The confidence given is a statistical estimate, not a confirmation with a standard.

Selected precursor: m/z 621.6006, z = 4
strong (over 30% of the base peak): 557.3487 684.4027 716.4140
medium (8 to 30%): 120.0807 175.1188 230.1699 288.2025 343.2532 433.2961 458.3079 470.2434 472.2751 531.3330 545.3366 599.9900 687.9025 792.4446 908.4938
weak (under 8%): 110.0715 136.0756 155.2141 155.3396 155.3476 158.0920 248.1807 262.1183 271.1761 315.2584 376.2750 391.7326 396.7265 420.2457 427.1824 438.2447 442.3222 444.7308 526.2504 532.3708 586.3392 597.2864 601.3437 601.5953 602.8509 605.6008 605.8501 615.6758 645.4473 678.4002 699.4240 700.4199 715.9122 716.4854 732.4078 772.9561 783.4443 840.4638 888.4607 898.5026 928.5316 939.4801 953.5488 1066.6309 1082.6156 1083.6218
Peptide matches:
* [+229.1629]-STLFNM[+15.9949]IGGLDK[+229.1629]PSDGK[+229.1629] - 0.99
Calculated monoisotopic mass: 2482.3710 Da | Error: +0.9 ppm | Explained intensity: 28% | Bonds covered: 11 of 16 | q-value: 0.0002 | Protein match: ABC transporter ATP-binding protein (DQK91_08405, A0A6P1ZKI8) | Protein positions: 53-69 | Species: Oceanidesulfovibrio marinus | Order not fixed by the main ion series: S1-L3, G9-L10, P13-D15
Interpreted peaks:
immonium F: 120.0807
cleaved tag: 230.1699
y1: 376.2750
y2: 433.2961
b3: 531.3330
y6²⁺: 545.3366
y7²⁺: 602.8509
p-CH4SO⁴⁺: 605.6008
p-CH4SO⁴⁺ isotope: 605.8501
b4: 678.4002
y9²⁺: 687.9025
y10²⁺: 716.4140
y5: 732.4078
y11²⁺: 772.9561
b5: 792.4446
b6: 939.4801

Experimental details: Species of origin: Oceanidesulfovibrio marinus. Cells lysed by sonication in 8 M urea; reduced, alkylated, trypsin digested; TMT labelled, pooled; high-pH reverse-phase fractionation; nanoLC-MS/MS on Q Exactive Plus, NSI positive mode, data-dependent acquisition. Recorded for this sample: run type: fraction series; strain: CS1; material: cells. The proteins underwent trypsin digestion. Recorded with HCD fragmentation (instrument: Q Exactive Plus).